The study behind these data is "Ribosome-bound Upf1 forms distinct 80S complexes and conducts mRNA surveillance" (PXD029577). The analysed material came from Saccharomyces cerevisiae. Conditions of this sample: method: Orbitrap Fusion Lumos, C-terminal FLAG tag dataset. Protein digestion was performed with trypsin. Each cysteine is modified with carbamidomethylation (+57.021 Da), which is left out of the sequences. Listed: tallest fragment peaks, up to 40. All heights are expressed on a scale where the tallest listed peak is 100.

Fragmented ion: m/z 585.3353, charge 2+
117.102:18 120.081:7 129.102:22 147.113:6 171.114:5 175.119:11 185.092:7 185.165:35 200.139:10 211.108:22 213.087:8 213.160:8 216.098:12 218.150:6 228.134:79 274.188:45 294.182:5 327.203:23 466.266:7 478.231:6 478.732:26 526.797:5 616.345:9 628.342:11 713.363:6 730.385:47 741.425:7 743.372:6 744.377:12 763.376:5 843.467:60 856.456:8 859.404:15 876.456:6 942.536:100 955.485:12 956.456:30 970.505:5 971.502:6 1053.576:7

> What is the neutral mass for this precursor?
1168.656 Da, the result of (m/z minus 1.00728) times 2.

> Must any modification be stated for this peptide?
No.

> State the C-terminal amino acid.
Arginine (R)

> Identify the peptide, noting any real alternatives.
  VQVINNLDVR | near certain, 99%

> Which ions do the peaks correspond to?
175.119: y1, 274.188: y2, 616.345: y5, 730.385: y6, 843.467: y7, 942.536: y8, 228.134: b2, 327.203: b3, 713.363: y6-NH3, 1053.576: y9-NH3, 526.797: y9-H2O 2+, 211.108: b2-NH3, 200.139: a2, 185.165: VI-CO internal, 213.160: VI internal

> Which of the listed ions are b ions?
b2 and b3.

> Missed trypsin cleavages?
Missed cleavages: none.

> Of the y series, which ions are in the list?
y1, y2, y5, y6, y7 and y8.

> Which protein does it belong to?
AP-2 complex subunit mu (APM4, Q99186), residues 34 to 43.